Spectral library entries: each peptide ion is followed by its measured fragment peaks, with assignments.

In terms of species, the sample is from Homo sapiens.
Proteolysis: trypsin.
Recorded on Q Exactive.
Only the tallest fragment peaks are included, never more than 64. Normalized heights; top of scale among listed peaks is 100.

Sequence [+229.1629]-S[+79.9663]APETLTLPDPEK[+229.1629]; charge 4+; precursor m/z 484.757
115.09 4
152.11 4
167.08 7
169.13 7
175.16 10
176.16 18
185.09 21 int(PD-CO)
187.14 37 int(TL-CO)
188.16 12
195.08 4
197.13 9 int(TL-H2O)
199.11 17 int(PE-CO)
213.09 41 int(PD)
215.14 10 int(TL)
227.10 15 int(PE)
230.17 57 intact tag
243.16 9
244.16 9
248.18 17
252.96 4
292.68 5 y3-H2O++
298.18 15 int(TLT-H2O)
299.19 37
301.69 12 y3++
310.14 6 int(PDP)
316.19 3 int(TLT)
317.20 3
328.15 3 int(PET)
342.23 17
370.23 89 b2-H3PO4
371.27 10
376.27 100 y1
388.24 7
397.17 29 b1
431.72 13
438.24 4
445.25 3
447.25 4
457.30 4
468.20 23 b2
487.23 6
487.31 21 y2-H2O
496.24 3
505.32 69 y2
505.35 5
506.26 5
566.35 4
568.33 4
586.34 4
596.32 14 b4-H3PO4
602.37 89 y3
666.31 5 a4
679.36 12
694.30 19 b4
697.37 8 b5-H3PO4
777.34 31 b5-H2O
795.35 4 b5
810.46 3
814.45 7 y5
875.48 7
893.49 10
973.46 6
991.47 5 b7-H2O
1769.92 4
Reliability: secure